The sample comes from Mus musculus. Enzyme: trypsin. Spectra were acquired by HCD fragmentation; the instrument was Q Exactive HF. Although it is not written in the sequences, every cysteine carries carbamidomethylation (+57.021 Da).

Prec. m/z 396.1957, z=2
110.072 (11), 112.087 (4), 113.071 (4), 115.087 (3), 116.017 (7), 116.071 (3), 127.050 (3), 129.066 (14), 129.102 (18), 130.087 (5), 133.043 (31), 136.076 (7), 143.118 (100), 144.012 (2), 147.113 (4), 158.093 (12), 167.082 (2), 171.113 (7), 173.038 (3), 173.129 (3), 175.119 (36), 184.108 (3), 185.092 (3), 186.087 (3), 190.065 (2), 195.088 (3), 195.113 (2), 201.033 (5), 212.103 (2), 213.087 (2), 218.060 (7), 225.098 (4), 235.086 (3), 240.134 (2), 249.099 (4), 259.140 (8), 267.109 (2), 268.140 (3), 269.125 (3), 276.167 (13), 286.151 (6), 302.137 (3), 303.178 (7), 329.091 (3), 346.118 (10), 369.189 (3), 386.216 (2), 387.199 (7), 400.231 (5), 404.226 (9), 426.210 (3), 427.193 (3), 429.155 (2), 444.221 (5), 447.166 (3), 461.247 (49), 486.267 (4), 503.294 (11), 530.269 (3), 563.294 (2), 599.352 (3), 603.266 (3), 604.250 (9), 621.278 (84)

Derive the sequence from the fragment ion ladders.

A precursor at m/z 396.1957 with charge 2+ means a neutral mass of 790.377 Da.

Reading the y ions from the C-terminus, with water plus a proton (19.018) as the start:
y1 175.119: +156.101 = R
y2 276.167: +101.048 = T
y3 404.226: +128.059 = Q
y4 461.247: +57.021 = G
y5 621.278: +160.031 = C(+57.02)
Going from the last y ion to the whole peptide (MH+): 170.11 = possibly A + V, or G + L/I (order not shown)

Partial sequence: {170.11}CGQTR.

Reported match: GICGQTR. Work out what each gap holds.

GI weighs 170.106, for the gap of 170.11.
Its calculated mass is 790.376 Da, and the precursor gives 790.377.

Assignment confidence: 99%
Fragment matches: 112.087 (immonium R-17), 133.043 (immonium C(cam)), 143.118 (a2), 158.093 (y1-17), 171.113 (b2), 175.119 (y1), 186.087 (int GQ), 190.065 (int CG-28), 218.060 (int CG), 259.140 (y2-17), 276.167 (y2), 302.137 (y5-18^2), 346.118 (int CGQ), 386.216 (y3-18), 387.199 (y3-17), 404.226 (y3), 444.221 (y4-17), 447.166 (int CGQT), 461.247 (y4), 603.266 (y5-18), 604.250 (y5-17), 621.278 (y5)